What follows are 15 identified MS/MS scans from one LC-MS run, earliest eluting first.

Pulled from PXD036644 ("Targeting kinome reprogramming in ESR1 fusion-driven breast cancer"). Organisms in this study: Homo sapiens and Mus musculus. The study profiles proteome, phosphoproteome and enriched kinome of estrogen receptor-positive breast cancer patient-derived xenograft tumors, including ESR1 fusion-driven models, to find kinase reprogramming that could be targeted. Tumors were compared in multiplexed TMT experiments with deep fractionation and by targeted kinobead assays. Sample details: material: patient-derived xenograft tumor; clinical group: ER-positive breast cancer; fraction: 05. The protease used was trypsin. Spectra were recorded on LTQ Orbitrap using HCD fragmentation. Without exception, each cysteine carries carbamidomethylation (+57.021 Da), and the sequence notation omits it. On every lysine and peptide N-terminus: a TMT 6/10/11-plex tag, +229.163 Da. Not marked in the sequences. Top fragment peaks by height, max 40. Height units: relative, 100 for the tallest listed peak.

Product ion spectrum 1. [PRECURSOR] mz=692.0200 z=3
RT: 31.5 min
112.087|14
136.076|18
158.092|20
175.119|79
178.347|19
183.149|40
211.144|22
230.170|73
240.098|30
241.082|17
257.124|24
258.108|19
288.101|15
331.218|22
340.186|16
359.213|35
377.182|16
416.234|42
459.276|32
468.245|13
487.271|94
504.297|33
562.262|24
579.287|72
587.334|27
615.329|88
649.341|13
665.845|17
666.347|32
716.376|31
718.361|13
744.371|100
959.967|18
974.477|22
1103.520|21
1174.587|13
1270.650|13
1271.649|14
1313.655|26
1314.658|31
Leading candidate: EGAQEPLEQQRPSGYR
ID confidence: high, 90%
PTMs: only the fixed ones
Formula: C85[13C]4H141N26[15N]O30
Error: -2.9 ppm
Stretches of unproven order: P6-R11, P12-Y15
Assignments: 112.087 [imm. R-NH3] | 136.076 [imm. Y] | 158.092 [y1-NH3] | 175.119 [y1] | 183.149 [internal-PL-CO] | 211.144 [internal-PL] | 230.170 [intact tag] | 240.098 [internal-QE-H2O] | 257.124 [internal-QQ] | 258.108 [internal-QE] | 331.218 [a1] | 340.186 [internal-EPL] | 359.213 [b1] | 416.234 [b2] | 459.276 [a3] | 468.245 [internal-QEPL] | 487.271 [b3] | 562.262 [y5-NH3] | 579.287 [y5] | 587.334 [a4] | 615.329 [b4] | 665.845 [y11^2] | 716.376 [a5] | 718.361 [y6-NH3] | 744.371 [b5] | 974.477 [y8-NH3] | 1103.520 [y9-NH3] | 1313.655 [y11-NH3] | 1314.658 [y11-NH3 M+1]

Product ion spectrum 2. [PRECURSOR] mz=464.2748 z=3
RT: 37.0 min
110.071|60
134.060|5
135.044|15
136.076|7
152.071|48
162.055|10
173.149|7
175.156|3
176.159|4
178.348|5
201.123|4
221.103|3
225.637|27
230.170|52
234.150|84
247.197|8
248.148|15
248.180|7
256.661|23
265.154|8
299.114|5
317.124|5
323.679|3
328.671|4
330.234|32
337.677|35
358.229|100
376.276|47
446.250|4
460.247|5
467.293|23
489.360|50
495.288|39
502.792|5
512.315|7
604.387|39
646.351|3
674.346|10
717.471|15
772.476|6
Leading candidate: ESEVLDLK
ID confidence: high, 90%
Not ruled out: PMESLDLK, very low, 5%
The fragments do not clearly separate these candidates.
PTMs: only the fixed ones
Formula: C56[13C]8H109N11[15N]2O20
Error: -6.8 ppm
Stretches of unproven order: E1-S2, E3-V4
Assignments, assuming the first: 230.170 [intact tag] | 376.276 [y1] | 446.250 [b2] | 489.360 [y2] | 604.387 [y3] | 717.471 [y4]

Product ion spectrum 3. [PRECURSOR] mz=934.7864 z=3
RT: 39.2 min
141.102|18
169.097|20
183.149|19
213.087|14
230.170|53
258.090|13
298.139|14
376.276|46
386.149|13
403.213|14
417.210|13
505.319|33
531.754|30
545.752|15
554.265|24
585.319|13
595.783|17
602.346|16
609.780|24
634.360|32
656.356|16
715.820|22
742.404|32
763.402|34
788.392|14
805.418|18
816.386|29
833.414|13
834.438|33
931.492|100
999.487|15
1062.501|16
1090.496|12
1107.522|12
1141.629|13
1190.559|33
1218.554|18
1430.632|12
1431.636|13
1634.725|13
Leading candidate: RSEACPCQPDSGSPLPAEEEK
ID confidence: very high, 99%
PTMs: only the fixed ones
Formula: C110[13C]8H190N30[15N]2O42S2
Error: +0.3 ppm
Stretches of unproven order: R1-E3, A4-C5, P6-C7, P9-D10, S11-S13, P14-L15
Assignments: 141.102 [internal-PA-CO] | 169.097 [internal-PA] | 213.087 [internal-PD] | 230.170 [intact tag] | 258.090 [internal-CP] | 298.139 [internal-PAE] | 376.276 [y1] | 386.149 [internal-PCQ] | 417.210 [b5^2] | 505.319 [y2] | 545.752 [b7^2] | 585.319 [b3-NH3] | 602.346 [b3] | 609.780 [b8^2] | 634.360 [y3] | 656.356 [b4-NH3] | 715.820 [b10^2] | 763.402 [y4] | 805.418 [a5] | 816.386 [b5-NH3] | 833.414 [b5] | 834.438 [y5] | 931.492 [y6] | 1062.501 [a7] | 1090.496 [b7] | 1141.629 [y8] | 1190.559 [a8] | 1218.554 [b8] | 1430.632 [b10] | 1431.636 [b10 M+1]

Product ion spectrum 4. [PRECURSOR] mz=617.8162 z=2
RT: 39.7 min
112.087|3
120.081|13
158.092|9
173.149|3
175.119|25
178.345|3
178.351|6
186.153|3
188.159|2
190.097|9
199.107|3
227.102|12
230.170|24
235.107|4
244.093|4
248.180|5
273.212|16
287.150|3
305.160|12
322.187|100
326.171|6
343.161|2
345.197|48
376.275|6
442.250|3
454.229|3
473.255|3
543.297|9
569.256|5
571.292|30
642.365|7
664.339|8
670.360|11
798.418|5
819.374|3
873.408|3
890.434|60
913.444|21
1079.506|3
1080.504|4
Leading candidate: DPEVQDFR
ID confidence: very high, 99%
PTMs: only the fixed ones
Formula: C51[13C]4H84N13[15N]O18
Error: -1.1 ppm
Stretches of unproven order: none
Assignments: 112.087 [imm. R-NH3] | 120.081 [imm. F] | 158.092 [y1-NH3] | 175.119 [y1] | 199.107 [internal-PE-CO] | 227.102 [internal-PE] | 230.170 [intact tag] | 244.093 [internal-QD] | 305.160 [y2-NH3] | 322.187 [y2] | 326.171 [internal-PEV] | 343.161 [internal-VQD] | 345.197 [b1] | 442.250 [b2] | 454.229 [internal-PEVQ] | 543.297 [a3] | 569.256 [internal-PEVQD] | 571.292 [b3] | 642.365 [a4] | 664.339 [y5] | 670.360 [b4] | 798.418 [b5] | 873.408 [y7-NH3] | 890.434 [y7] | 913.444 [b6]

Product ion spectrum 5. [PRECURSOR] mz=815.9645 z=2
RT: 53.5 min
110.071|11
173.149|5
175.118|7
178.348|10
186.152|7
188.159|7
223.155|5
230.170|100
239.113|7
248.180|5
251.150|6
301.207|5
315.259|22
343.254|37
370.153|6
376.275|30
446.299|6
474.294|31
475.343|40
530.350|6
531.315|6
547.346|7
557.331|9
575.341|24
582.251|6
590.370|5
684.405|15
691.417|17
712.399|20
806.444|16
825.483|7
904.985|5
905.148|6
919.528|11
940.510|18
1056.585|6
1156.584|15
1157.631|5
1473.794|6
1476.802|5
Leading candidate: LMTHLDTDVK
ID confidence: very high, 99%
PTMs: only the fixed ones
Formula: C66[13C]8H125N15[15N]2O21S
Error: -1.3 ppm
Stretches of unproven order: none
Assignments: 110.071 [imm. H] | 223.155 [internal-HL-CO] | 230.170 [intact tag] | 239.113 [internal-TH] | 251.150 [internal-HL] | 315.259 [a1] | 343.254 [b1] | 370.153 [internal-MTH] | 376.275 [y1] | 446.299 [a2] | 474.294 [b2] | 475.343 [y2] | 547.346 [a3] | 557.331 [b3-H2O] | 575.341 [b3] | 590.370 [y3] | 684.405 [a4] | 691.417 [y4] | 712.399 [b4] | 806.444 [y5] | 825.483 [b5] | 919.528 [y6] | 940.510 [b6] | 1056.585 [y7] | 1156.584 [b8] | 1157.631 [y8]

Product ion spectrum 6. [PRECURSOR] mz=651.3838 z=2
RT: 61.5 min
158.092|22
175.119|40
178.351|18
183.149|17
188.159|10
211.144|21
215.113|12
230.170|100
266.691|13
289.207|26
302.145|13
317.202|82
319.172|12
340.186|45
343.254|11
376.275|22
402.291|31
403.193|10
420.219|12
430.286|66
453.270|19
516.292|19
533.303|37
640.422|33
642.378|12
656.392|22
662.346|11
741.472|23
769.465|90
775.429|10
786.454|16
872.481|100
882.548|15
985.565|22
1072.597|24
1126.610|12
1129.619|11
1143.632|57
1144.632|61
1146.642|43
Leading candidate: SLPLEITSGR
ID confidence: very high, 99%
PTMs: only the fixed ones
Formula: C54[13C]4H101N14[15N]O18
Error: -1.8 ppm
Stretches of unproven order: S8-G9
Assignments: 158.092 [y1-NH3] | 175.119 [y1] | 183.149 [internal-LP-CO] | 211.144 [internal-LP] | 215.113 [y2-NH3] | 230.170 [intact tag] | 289.207 [a1] | 302.145 [y3-NH3] | 317.202 [b1] | 319.172 [y3] | 340.186 [internal-PLE] | 402.291 [a2] | 403.193 [y4-NH3] | 420.219 [y4] | 430.286 [b2] | 453.270 [internal-LPLE] | 533.303 [y5] | 640.422 [b4] | 642.378 [p-H2O^2] | 662.346 [y6] | 741.472 [a5] | 769.465 [b5] | 775.429 [y7] | 872.481 [y8] | 882.548 [b6] | 985.565 [y9]

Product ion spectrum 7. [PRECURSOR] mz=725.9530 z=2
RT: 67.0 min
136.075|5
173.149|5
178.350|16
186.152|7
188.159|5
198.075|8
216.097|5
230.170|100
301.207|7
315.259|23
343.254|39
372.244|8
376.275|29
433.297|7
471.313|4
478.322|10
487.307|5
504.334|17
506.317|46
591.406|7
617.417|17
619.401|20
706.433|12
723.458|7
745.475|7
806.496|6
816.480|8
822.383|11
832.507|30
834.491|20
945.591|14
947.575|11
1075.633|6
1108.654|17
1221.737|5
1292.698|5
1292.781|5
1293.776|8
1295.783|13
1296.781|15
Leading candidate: LYISQLQK
ID confidence: very high, 99%
PTMs: only the fixed ones
Formula: C62[13C]8H117N13[15N]2O17
Error: -3.2 ppm
Stretches of unproven order: none
Assignments: 136.075 [imm. Y] | 216.097 [internal-SQ] | 230.170 [intact tag] | 315.259 [a1] | 343.254 [b1] | 376.275 [y1] | 478.322 [a2] | 487.307 [y2-NH3] | 504.334 [y2] | 506.317 [b2] | 591.406 [a3] | 617.417 [y3] | 619.401 [b3] | 706.433 [b4] | 745.475 [y4] | 806.496 [a5] | 816.480 [b5-H2O] | 832.507 [y5] | 834.491 [b5] | 945.591 [y6] | 947.575 [b6] | 1075.633 [b7] | 1108.654 [y7]

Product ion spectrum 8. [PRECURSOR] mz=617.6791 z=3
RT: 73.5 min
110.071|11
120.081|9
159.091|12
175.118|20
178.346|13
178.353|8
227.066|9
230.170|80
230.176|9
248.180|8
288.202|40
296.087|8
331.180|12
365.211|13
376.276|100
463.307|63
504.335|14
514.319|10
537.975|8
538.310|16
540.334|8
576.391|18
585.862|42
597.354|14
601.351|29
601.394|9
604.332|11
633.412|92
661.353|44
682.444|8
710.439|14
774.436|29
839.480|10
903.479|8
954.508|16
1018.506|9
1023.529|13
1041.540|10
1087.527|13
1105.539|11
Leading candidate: M[Oxidation]LNGLEDSIGLSK
ID confidence: very high, 99%
PTMs: oxidation on M1
Formula: C74[13C]8H141N17[15N]2O26S
Error: -3.8 ppm
Stretches of unproven order: M1-N3
Assignments: 230.170 [intact tag] | 376.276 [y1] | 463.307 [y2] | 540.334 [b3-CH4SO] | 576.391 [y3] | 597.354 [b4-CH4SO] | 604.332 [b3] | 633.412 [y4] | 661.353 [b4] | 710.439 [b5-CH4SO] | 774.436 [b5] | 839.480 [b6-CH4SO] | 903.479 [b6] | 954.508 [b7-CH4SO] | 1018.506 [b7] | 1041.540 [b8-CH4SO] | 1087.527 [b8-H2O] | 1105.539 [b8]

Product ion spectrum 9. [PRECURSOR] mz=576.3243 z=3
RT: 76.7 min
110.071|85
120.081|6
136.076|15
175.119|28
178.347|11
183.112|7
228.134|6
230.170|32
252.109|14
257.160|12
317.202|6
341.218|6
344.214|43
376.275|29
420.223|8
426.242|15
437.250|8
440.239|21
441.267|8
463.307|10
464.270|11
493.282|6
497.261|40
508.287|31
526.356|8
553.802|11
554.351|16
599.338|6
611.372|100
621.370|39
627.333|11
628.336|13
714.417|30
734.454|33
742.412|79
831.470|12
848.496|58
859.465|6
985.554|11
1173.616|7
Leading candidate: NPLGMHNLLAYVR
ID confidence: very high, 99%
PTMs: only the fixed ones
Formula: C75[13C]4H128N21[15N]O19S
Error: -2.4 ppm
Stretches of unproven order: Y11-V12
Assignments: 110.071 [imm. H] | 136.076 [imm. Y] | 175.119 [y1] | 228.134 [internal-NL] | 230.170 [intact tag] | 252.109 [internal-HN] | 257.160 [y2-NH3] | 341.218 [internal-NLL] | 344.214 [b1] | 420.223 [y3-NH3] | 437.250 [y3] | 440.239 [b6^2] | 441.267 [b2] | 493.282 [y8^2] | 497.261 [b7^2] | 508.287 [y4] | 526.356 [a3] | 553.802 [b8^2] | 554.351 [b3] | 611.372 [b4] | 621.370 [y5] | 714.417 [a5] | 734.454 [y6] | 742.412 [b5] | 831.470 [y7-NH3] | 848.496 [y7] | 985.554 [y8] | 1173.616 [y10]

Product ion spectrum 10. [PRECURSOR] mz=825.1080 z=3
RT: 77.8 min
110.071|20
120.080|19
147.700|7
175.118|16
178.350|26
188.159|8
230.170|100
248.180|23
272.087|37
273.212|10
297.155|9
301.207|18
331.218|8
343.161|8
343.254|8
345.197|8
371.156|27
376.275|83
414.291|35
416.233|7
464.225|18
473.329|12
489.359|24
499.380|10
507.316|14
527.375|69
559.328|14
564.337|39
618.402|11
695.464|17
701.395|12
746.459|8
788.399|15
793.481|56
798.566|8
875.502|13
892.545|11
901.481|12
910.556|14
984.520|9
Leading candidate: ALIPAQSIFEEEQSHGMK
ID confidence: very high, 99%
PTMs: only the fixed ones
Formula: C104[13C]8H179N25[15N]2O33S
Error: -2.7 ppm
Stretches of unproven order: P4-A5, Q6-S7, I8-S14
Assignments: 110.071 [imm. H] | 120.080 [imm. F] | 230.170 [intact tag] | 273.212 [a1] | 297.155 [internal-PAQ] | 301.207 [b1] | 376.275 [y1] | 414.291 [b2] | 499.380 [a3] | 507.316 [y2] | 527.375 [b3] | 564.337 [y3] | 695.464 [b5] | 701.395 [y4] | 892.545 [b7-H2O] | 910.556 [b7]

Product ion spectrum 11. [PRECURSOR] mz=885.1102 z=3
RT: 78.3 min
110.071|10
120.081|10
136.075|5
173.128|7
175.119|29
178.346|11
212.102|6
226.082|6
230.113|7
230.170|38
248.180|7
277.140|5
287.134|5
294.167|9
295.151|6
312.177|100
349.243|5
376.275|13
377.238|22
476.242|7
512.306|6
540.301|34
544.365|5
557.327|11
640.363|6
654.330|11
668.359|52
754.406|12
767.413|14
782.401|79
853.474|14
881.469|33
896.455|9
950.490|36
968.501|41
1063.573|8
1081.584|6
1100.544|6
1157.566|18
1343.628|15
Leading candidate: FYQNVSITQGEGGFEINLDHR
ID confidence: very high, 99%
PTMs: only the fixed ones
Formula: C115[13C]4H178N31[15N]O37
Error: -1.8 ppm
Stretches of unproven order: T8-Q9, G10-E11, G13-F14, N17-D19
Assignments: 110.071 [imm. H] | 120.081 [imm. F] | 136.075 [imm. Y] | 175.119 [y1] | 212.102 [internal-TQ-H2O] | 230.113 [internal-TQ] | 230.170 [intact tag] | 287.134 [internal-TQG] | 294.167 [y2-H2O] | 295.151 [y2-NH3] | 312.177 [y2] | 349.243 [a1] | 377.238 [b1] | 512.306 [a2] | 540.301 [b2] | 640.363 [a3] | 654.330 [y5] | 668.359 [b3] | 754.406 [a4] | 767.413 [y6] | 782.401 [b4] | 853.474 [a5] | 881.469 [b5] | 896.455 [y7] | 950.490 [b6-H2O] | 968.501 [b6] | 1063.573 [b7-H2O] | 1081.584 [b7] | 1100.544 [y9] | 1157.566 [y10] | 1343.628 [y12]

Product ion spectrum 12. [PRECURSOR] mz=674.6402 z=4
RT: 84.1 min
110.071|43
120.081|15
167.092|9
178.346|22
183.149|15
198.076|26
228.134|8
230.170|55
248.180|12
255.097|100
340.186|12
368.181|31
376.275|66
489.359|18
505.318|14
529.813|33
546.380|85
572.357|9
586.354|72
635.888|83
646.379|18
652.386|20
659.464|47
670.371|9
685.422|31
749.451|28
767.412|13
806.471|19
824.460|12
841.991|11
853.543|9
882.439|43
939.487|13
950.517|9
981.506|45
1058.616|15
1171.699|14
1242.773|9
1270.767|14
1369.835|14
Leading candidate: YRPLVAELVVQNACGHLGLK
ID confidence: very high, 99%
PTMs: only the fixed ones
Formula: C116[13C]8H205N31[15N]2O31S
Error: -3.4 ppm
Stretches of unproven order: Y1-E7
Assignments: 110.071 [imm. H] | 228.134 [internal-VQ] | 230.170 [intact tag] | 376.275 [y1] | 489.359 [y2] | 529.813 [b7^2] | 546.380 [y3] | 586.354 [b8^2] | 635.888 [b9^2] | 659.464 [y4] | 685.422 [b10^2] | 749.451 [b11^2] | 806.471 [b12^2] | 841.991 [b13^2] | 853.543 [y6] | 950.517 [b15^2] | 1058.616 [b7] | 1171.699 [b8] | 1242.773 [a9] | 1270.767 [b9] | 1369.835 [b10]

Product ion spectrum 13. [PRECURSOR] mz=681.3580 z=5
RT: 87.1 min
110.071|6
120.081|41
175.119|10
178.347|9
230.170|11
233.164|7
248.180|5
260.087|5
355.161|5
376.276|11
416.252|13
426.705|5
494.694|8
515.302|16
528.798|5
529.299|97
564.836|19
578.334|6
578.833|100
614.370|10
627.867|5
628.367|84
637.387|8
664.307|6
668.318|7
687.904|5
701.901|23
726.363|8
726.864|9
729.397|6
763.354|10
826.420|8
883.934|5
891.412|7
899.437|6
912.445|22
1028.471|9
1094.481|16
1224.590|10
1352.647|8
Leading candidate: DKEPEVVFIGDSLVQLM[Oxidation]HQCEIWR
ID confidence: high, 90%
PTMs: oxidation on M17
Formula: C146[13C]8H242N36[15N]2O44S2
Error: +0.5 ppm
Stretches of unproven order: D1-E3, P4-E5, I9-M17, C20-W23
Assignments: 110.071 [imm. H] | 120.081 [imm. F] | 175.119 [y1] | 230.170 [intact tag] | 260.087 [internal-GDS] | 416.252 [b3^2] | 529.299 [b5^2] | 578.833 [b6^2] | 628.367 [b7^2] | 701.901 [b8^2] | 763.354 [y5] | 891.412 [y6] | 1028.471 [y7] | 1224.590 [y9-CH4SO] | 1352.647 [y10-CH4SO]

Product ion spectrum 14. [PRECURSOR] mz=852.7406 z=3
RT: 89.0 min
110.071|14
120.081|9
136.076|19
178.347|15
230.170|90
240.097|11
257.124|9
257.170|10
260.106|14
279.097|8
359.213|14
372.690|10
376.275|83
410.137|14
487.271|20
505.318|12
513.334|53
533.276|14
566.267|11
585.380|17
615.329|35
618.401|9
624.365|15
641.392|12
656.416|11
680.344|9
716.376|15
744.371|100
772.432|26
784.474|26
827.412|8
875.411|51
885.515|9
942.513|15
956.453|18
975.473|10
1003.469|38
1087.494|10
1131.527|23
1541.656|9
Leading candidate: EQQEMQQMYDMIMQHK
ID confidence: very high, 99%
PTMs: only the fixed ones
Formula: C102[13C]8H176N26[15N]2O33S4
Error: -1.8 ppm
Stretches of unproven order: M8-M11
Assignments: 110.071 [imm. H] | 136.076 [imm. Y] | 230.170 [intact tag] | 257.124 [internal-QQ] | 257.170 [y2^2] | 260.106 [internal-MQ] | 279.097 [internal-YD] | 359.213 [b1] | 376.275 [y1] | 410.137 [internal-MYD] | 487.271 [b2] | 513.334 [y2] | 615.329 [b3] | 624.365 [y3-NH3] | 641.392 [y3] | 716.376 [a4] | 744.371 [b4] | 772.432 [y4] | 875.411 [b5] | 885.515 [y5] | 975.473 [a6] | 1003.469 [b6] | 1131.527 [b7]

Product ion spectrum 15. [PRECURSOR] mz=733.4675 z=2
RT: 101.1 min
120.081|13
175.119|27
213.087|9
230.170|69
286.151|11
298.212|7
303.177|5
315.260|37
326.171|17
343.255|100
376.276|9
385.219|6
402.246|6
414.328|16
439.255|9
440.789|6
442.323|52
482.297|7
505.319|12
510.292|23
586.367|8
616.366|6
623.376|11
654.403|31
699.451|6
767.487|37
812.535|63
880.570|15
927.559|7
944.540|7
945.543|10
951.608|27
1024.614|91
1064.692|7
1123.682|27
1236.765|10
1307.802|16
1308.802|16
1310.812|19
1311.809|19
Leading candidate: LVPDLLAIVQR
ID confidence: very high, 99%
PTMs: only the fixed ones
Formula: C65[13C]4H121N16[15N]O17
Error: -1.8 ppm
Stretches of unproven order: none
Assignments: 175.119 [y1] | 213.087 [internal-PD] | 230.170 [intact tag] | 286.151 [y2-NH3] | 298.212 [internal-LLA] | 303.177 [y2] | 315.260 [a1] | 326.171 [internal-PDL] | 343.255 [b1] | 385.219 [y3-NH3] | 402.246 [y3] | 414.328 [a2] | 439.255 [internal-PDLL] | 442.323 [b2] | 510.292 [internal-PDLLA] | 586.367 [y5] | 623.376 [internal-PDLLAI] | 654.403 [b4] | 699.451 [y6] | 767.487 [b5] | 812.535 [y7] | 880.570 [b6] | 927.559 [y8] | 951.608 [b7] | 1024.614 [y9] | 1064.692 [b8] | 1123.682 [y10]